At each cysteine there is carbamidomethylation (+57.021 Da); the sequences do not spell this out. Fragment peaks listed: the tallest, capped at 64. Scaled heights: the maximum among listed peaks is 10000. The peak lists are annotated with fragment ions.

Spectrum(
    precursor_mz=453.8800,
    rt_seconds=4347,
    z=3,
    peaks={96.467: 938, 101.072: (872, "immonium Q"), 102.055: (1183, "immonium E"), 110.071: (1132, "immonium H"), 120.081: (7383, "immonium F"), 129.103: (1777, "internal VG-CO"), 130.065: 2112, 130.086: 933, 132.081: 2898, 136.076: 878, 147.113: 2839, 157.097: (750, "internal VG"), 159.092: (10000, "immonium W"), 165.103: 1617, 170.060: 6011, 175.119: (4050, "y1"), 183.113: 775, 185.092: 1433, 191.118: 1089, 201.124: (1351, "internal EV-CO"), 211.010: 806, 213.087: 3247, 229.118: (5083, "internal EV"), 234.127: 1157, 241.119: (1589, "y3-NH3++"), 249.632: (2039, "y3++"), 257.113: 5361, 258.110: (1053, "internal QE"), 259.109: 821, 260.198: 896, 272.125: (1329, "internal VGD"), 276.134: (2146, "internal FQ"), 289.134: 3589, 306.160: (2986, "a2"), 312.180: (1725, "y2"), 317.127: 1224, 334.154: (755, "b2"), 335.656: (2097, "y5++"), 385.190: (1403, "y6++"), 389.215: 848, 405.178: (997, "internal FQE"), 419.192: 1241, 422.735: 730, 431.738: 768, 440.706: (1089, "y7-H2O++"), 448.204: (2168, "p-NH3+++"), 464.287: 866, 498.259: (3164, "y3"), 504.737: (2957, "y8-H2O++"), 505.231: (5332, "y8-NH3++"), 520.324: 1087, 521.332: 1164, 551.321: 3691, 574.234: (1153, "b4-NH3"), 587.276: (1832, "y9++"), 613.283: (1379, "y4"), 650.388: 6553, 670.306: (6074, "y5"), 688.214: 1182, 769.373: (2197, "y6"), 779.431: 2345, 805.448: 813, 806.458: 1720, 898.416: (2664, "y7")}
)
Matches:
* WFQEVGDWHR, probability 0.99
Modified residues: none
Chemical formula: C64H82N18O16
Share of listed intensity explained: 57%
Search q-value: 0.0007
Protein's organism: Pristionchus pacificus
Order taken from the database: none

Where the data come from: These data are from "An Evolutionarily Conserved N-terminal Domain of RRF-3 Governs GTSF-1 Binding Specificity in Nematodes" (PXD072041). Organisms in this study: Caenorhabditis briggsae and Pristionchus pacificus. The sample: material: whole animals (gravid adults); genotype: wild type; treatment: IgG control (rabbit IgG); time: adult; extract: immunoprecipitation. Peptides were generated by digestion with trypsin. The spectra come from Q Exactive Plus, and fragmentation was by HCD.